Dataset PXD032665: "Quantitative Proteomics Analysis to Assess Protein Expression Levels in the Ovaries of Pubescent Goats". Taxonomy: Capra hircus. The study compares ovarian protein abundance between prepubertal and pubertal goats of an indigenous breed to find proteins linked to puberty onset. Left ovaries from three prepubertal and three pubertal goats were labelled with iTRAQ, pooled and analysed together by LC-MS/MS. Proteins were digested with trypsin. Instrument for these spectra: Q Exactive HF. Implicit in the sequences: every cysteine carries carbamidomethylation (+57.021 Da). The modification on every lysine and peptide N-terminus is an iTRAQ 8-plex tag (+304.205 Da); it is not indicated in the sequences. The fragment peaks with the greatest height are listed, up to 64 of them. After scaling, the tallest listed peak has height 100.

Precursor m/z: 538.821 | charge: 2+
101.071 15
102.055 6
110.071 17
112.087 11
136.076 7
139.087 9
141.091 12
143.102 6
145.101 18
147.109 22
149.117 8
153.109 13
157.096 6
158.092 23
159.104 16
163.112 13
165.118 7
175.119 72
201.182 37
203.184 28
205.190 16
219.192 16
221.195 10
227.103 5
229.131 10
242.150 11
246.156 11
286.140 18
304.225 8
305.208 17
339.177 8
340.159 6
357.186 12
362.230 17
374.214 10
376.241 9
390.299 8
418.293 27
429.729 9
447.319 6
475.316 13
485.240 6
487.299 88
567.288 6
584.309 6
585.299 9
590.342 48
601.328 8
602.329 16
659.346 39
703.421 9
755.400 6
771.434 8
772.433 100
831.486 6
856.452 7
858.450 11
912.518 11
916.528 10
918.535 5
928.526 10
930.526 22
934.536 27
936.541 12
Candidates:
1) IGDLQAR - 99%
Bond coverage: 6 of 6 | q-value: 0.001 | Measured neutral mass: 1075.627 Da | Order not shown by the fragments: none
Marked peaks: 487.299 (y4) | 175.119 (y1) | 590.342 (b3) | 659.346 (y6) | 418.293 (b1) | 158.092 (y1-NH3) | 286.140 (int GDL) | 602.329 (y5) | 101.071 (immonium Q) | 475.316 (b2) | 357.186 (y3-NH3) | 112.087 (immonium R-NH3) | 246.156 (y2) | 374.214 (y3) | 229.131 (y2-NH3) | 703.421 (b4) | 585.299 (y5-NH3) | 390.299 (a1) | 831.486 (b5) | 447.319 (a2) | 584.309 (y5-H2O)